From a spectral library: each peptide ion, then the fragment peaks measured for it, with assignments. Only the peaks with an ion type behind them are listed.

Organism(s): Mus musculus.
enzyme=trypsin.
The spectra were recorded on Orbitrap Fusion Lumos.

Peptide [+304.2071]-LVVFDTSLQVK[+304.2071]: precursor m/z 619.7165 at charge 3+
120.081	35	immonium F
173.128	6	internal SL-CO
183.113	8	internal SL-H2O
201.123	5	internal SL
263.102	17	internal FD
305.214	17	tag ion
362.171	7	internal VFD
390.304	20	a1
418.298	69	b1
451.320	79	y1
517.367	67	b2
550.388	48	y2
588.440	7	a3
616.435	100	b3
660.436	10	y3-H2O
661.420	15	y3-NH3
678.447	20	y3
763.503	27	b4
878.530	32	b5
961.568	10	b6-H2O
979.578	7	b6
1048.598	31	b7-H2O
1066.608	7	b7
Estimated probability: 99%

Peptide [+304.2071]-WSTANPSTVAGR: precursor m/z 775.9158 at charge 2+
112.087	12	immonium R-NH3
158.092	29	y1-NH3
159.091	19	immonium W
175.119	72	y1
215.113	10	y2-NH3
232.140	14	y2
268.128	43	internal PST-H2O
286.138	25	internal PST
286.151	20	y3-NH3
303.177	25	y3
305.214	57	tag ion
385.208	15	internal PSTV
402.245	18	y4
456.245	14	internal PSTVA
463.299	41	a1
491.293	42	b1
503.293	16	y5
578.325	18	b2
661.363	16	b3-H2O
670.351	24	y7-NH3
679.373	28	b3
687.378	86	y7
750.409	38	b4
784.393	35	y8-NH3
801.420	24	y8
836.457	12	a5
864.452	77	b5
872.457	33	y9
973.504	30	y10
1060.537	81	y11
1550.826	100	prec
Estimated probability: 99%

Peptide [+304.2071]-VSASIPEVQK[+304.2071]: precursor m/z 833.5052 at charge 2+
199.107	8	internal PE-CO
227.102	12	internal PE
305.214	60	tag ion
326.171	10	internal PEV
376.287	35	a1
404.283	59	b1
451.320	66	y1
491.315	21	b2
534.357	9	a3
544.343	7	b3-H2O
562.351	53	b3
579.378	25	y2
621.389	18	a4
631.372	28	b4-H2O
649.384	100	b4
678.445	22	y3
734.473	20	a5
744.457	8	b5-H2O
762.467	32	b5
904.541	34	y5
905.542	35	y5 13C
Estimated probability: 99%

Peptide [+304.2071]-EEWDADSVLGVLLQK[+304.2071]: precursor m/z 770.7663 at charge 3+
159.091	12	immonium W
187.071	6	internal DA
270.181	9	internal VLG
305.214	16	tag ion
406.262	8	a1
434.257	12	b1
451.320	100	y1
562.351	26	y2-NH3
563.299	27	b2
579.378	40	y2
692.462	31	y3
749.378	20	b3
805.545	18	y4
864.405	68	b4
935.442	28	b5
1050.469	25	b6
1119.490	61	b7-H2O
1137.501	53	b7
1218.559	30	b8-H2O
1236.571	16	b8
1406.671	8	b10
Estimated probability: 99%